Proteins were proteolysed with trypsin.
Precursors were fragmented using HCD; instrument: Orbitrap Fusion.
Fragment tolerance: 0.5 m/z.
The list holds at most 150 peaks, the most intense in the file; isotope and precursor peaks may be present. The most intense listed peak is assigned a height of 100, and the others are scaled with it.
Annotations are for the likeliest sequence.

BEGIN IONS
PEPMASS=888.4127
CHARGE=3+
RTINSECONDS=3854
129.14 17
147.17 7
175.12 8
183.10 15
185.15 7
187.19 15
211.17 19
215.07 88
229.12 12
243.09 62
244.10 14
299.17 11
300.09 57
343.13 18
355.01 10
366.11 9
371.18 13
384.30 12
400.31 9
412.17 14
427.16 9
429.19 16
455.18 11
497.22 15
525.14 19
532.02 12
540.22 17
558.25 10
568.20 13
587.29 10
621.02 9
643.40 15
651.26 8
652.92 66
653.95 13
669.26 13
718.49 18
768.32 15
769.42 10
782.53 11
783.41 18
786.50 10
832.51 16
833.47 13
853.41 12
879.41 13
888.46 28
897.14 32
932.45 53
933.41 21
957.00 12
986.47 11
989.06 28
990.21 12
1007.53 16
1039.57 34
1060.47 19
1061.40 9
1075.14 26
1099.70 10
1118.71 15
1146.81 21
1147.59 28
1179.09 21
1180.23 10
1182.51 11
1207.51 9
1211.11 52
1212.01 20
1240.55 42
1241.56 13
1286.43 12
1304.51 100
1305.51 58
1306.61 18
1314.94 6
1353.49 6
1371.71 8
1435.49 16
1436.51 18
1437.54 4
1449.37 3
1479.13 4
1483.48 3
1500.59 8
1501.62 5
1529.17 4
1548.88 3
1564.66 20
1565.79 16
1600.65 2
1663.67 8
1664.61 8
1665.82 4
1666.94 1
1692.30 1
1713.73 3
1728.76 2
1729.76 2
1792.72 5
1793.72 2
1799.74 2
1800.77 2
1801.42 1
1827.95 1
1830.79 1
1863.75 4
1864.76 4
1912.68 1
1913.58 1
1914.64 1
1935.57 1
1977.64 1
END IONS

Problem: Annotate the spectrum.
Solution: 147.17 -> y1 +K, 525.14 -> y5, 768.32 -> y7 +DK, 1060.47 -> y9 +YE, 1207.51 -> y10 +F, 1304.51 -> y11 +P, 652.92 -> y11^2, 1435.49 -> y12 +M, 718.49 -> y12^2, 1564.66 -> y13 +E, 1663.67 -> y14 +V, 832.51 -> y14^2, 1792.72 -> y15 +E, 897.14 -> y15^2, 1863.75 -> y16 +A, 932.45 -> y16^2, 989.06 -> y17^2 +I, 1039.57 -> y18^2 +T, 1075.14 -> y19^2 +A, 1118.71 -> y20^2 +S, 1146.81 -> y21^2 +G, 1182.51 -> y22^2 +A, 1211.11 -> y23^2 +G, 243.09 -> b2 +LE, 300.09 -> b3 +G, 371.18 -> b4 +A, 129.14 -> y1-18, 879.41 -> y8-18, 1286.43 -> y11-18, 497.22 -> b6-18, 568.20 -> b7-18, 669.26 -> b8-18, 853.41 -> b10-18, 215.07 -> a2, 343.13 -> a4, 558.25 -> a7, 1061.40 -> y9 13C, 1305.51 -> y11 13C, 1436.51 -> y12 13C, 1565.79 -> y13 13C, 1664.61 -> y14 13C, 1793.72 -> y15 13C, 1864.76 -> y16 13C

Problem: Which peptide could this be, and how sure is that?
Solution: LEGAGSATIAEVEMPFYEDKSGM[Oxidation]SK 99%

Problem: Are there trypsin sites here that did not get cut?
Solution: Count: 1. Location: after K20.

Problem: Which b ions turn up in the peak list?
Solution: b2, b3 and b4.

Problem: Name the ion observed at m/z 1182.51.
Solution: The peak at m/z 1182.51 is y22^2: the last 22 residues (AGSATIAEVEMPFYEDKSGMSK), charge 2+.

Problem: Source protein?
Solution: Microtubule-associated protein 2 (Map2, P20357), residues 545 to 569.